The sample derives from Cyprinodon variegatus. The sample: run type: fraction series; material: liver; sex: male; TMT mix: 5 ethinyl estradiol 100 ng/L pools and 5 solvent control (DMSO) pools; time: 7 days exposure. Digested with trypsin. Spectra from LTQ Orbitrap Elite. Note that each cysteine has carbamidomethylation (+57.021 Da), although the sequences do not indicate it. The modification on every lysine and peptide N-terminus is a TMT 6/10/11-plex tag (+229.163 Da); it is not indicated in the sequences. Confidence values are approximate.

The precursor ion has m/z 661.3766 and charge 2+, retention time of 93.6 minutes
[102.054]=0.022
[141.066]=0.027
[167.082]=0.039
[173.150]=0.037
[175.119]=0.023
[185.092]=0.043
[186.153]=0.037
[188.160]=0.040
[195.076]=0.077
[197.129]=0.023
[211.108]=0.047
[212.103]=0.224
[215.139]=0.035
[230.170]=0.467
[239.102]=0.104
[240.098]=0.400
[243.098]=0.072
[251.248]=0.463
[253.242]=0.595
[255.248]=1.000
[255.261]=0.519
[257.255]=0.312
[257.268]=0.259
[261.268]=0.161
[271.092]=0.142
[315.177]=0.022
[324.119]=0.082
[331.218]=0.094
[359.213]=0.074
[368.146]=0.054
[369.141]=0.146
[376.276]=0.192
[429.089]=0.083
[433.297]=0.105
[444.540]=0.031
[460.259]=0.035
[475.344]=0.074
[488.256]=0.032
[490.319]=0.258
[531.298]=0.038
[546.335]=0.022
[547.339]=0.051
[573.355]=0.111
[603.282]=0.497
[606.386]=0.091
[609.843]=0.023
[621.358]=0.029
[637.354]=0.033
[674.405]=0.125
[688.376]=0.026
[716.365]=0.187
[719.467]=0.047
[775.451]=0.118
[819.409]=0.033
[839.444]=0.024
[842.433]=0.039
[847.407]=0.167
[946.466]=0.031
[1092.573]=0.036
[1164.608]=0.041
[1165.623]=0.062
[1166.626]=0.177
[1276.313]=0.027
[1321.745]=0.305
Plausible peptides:
#1 EEDIMVK [99%]
Molecular formula: C52[13C]8H102N10[15N]2O18S
Monoisotopic mass: 1320.7365 Da
Mass error: +1.6 ppm
Matched intensity: 27%
Source protein: Cystathionine beta-synthase (A0A3Q2D3F5)
Position in protein: 423-429
Organism: Cyprinodon variegatus
Order taken from the database: none
Annotation: 603.282 -> b3, 230.170 -> intact tag, 1321.745 -> precursor, 376.276 -> y1, 716.365 -> b4, 847.407 -> b5, 331.218 -> a1, 606.386 -> y3, 359.213 -> b1, 475.344 -> y2, 719.467 -> y4, 460.259 -> a2, 819.409 -> a5, 488.256 -> b2, 946.466 -> b6, 688.376 -> a4, 102.054 -> immonium E